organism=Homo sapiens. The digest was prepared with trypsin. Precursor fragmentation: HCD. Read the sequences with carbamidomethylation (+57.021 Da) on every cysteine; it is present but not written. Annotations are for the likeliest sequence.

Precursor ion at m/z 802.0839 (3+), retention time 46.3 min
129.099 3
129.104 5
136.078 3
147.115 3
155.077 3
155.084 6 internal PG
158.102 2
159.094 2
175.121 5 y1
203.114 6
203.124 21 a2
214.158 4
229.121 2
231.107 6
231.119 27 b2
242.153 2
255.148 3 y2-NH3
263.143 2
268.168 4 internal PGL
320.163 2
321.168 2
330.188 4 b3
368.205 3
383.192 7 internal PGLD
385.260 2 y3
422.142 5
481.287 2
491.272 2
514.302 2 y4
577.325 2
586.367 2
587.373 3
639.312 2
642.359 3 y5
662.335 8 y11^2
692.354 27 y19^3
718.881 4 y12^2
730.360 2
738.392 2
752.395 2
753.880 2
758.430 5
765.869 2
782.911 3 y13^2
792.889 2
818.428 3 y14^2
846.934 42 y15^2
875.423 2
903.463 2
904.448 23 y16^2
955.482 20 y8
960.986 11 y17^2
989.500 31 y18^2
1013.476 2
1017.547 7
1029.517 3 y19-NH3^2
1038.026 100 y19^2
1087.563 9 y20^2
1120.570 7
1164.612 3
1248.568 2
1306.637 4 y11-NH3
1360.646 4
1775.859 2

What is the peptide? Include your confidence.
MVVPGLDGAQIPRDPSQ(deam)QELPR
Chance of being right: 95%